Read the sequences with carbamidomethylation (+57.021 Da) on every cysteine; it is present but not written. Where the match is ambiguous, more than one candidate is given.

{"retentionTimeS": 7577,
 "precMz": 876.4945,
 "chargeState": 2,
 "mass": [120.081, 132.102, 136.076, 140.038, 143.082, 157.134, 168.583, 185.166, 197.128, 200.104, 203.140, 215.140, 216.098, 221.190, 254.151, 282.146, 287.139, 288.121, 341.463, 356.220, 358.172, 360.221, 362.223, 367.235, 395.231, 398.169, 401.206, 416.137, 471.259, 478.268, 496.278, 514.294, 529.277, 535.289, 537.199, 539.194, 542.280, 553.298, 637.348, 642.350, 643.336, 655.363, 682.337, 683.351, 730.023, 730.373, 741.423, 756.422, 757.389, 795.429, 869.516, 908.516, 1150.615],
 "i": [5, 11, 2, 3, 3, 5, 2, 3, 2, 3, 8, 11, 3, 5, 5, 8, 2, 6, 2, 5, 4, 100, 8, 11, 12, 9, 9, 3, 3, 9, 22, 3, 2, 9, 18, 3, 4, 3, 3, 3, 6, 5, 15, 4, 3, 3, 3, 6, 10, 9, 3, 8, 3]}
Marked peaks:
m/z 496.278: b5
m/z 682.337: b7
m/z 395.231: b4
m/z 132.102: y1
m/z 367.235: a4
m/z 478.268: b5-H2O
m/z 401.206: int. ITGE
m/z 535.289: b6-H2O
m/z 795.429: b8
m/z 282.146: b3
m/z 203.140: y2
m/z 908.516: b9
m/z 288.121: int. TGE
m/z 254.151: a3
m/z 356.220: int. ELI
m/z 553.298: b6
m/z 200.104: int. GAA
m/z 216.098: int. SGA
m/z 471.259: y6-H2O
Candidates:
* [Gln->pyro-Glu]-QAVITGELIEIISGAAAL (firm, 99%)
Molecular formula: C79H134N18O26; Calculated monoisotopic mass: 1750.9717 Da; Precursor error: +1.6 ppm; Explained intensity: 38%; Bonds covered: 9 of 17; Measured neutral mass: 1750.974 Da

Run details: The protein sample was treated with trypsin for digestion. For these measurements the instrument was Q Exactive HF.